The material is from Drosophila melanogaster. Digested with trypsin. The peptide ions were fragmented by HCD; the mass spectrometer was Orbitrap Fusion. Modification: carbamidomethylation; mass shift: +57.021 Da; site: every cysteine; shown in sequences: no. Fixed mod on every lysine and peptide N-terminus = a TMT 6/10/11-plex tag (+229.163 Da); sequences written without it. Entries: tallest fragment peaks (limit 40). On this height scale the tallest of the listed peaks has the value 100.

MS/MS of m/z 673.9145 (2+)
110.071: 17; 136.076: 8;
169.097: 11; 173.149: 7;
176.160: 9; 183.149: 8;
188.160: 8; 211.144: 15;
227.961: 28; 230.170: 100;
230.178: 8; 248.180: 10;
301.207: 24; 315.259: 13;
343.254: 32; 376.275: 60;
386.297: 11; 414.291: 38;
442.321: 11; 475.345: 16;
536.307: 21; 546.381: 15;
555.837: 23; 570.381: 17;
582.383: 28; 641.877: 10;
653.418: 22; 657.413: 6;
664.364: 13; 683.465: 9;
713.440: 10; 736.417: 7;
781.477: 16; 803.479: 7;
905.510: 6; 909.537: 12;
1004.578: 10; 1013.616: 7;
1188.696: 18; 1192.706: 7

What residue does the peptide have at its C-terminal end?
Lysine, symbol K.

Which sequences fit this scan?
LVQLQCK, 99%

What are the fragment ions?
| m/z | ion |
|---|---|
| 230.17 | tag ion |
| 315.26 | a(1) |
| 343.25 | b(1) |
| 376.28 | y(1) |
| 442.32 | b(2) |
| 536.31 | y(2) |
| 570.38 | b(3) |
| 664.36 | y(3) |
| 683.47 | b(4) |
| 905.51 | y(5) |
| 1004.58 | y(6) |

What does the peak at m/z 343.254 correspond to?
At m/z 343.254 the ion is b(1), which denotes the first residue (L), charge 1+.

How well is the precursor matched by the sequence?
Error in ppm: -1.0 (calculated m/z 673.9151).

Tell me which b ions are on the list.
b1, b2, b3 and b4.

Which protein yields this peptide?
Centromere/kinetochore protein zw10 (Zw10, Q9W4X9), residues 205 to 211 (shared; other genes: 1).